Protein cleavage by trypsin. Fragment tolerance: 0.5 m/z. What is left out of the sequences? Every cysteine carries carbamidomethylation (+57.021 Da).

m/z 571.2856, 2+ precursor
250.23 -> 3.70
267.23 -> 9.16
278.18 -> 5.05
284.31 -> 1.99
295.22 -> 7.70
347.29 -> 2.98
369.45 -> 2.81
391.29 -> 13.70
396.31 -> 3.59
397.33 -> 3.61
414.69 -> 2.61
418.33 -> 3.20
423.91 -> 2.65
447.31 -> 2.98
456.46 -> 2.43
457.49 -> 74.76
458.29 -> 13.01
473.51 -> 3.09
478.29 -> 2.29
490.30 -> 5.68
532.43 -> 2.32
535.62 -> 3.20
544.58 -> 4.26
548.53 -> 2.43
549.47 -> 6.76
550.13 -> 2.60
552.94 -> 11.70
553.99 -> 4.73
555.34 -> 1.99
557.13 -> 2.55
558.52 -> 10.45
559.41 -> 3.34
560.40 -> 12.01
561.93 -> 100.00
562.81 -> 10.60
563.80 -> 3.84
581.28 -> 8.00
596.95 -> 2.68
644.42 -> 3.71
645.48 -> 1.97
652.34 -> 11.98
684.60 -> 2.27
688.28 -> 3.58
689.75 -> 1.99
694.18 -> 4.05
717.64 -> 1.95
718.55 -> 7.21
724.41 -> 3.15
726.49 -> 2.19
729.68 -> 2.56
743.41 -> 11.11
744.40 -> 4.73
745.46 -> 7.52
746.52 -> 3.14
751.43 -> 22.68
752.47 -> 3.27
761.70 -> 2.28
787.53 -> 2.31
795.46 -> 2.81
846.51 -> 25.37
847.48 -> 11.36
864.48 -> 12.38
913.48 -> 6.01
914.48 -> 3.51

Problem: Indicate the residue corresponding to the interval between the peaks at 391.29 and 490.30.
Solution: The gap comes to 99.01. The residue that fits is valine (V), residue mass 99.07.

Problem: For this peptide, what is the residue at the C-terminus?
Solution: R (arginine).

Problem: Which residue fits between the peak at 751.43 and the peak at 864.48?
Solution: The spacing comes out at 113.05. That corresponds to leucine or isoleucine (L/I), residue mass 113.08.

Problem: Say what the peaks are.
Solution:
* 347.29 = y3
* 418.33 = y4
* 581.28 = y5
* 652.34 = y6
* 751.43 = y7
* 864.48 = y8
* 278.18 = b2
* 391.29 = b3
* 490.30 = b4
* 724.41 = b6
* 795.46 = b7
* 846.51 = y8-H2O
* 250.23 = a2
* 561.93 = precursor-H2O^2
* 752.47 = y7 iso1

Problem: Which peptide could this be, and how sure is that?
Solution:
#1 NYIVAYADGR | confident

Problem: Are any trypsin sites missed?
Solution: There are none.

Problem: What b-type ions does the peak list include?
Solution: b2, b3, b4, b6 and b7.

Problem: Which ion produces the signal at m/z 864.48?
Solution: m/z 864.48, ion y8, the last 8 residues (IVAYADGR), charge 1+.

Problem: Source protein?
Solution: Dipeptidyl peptidase 4 (A0A8W8KRD3), residues 600 to 609; number of other genes with the same peptide: 2.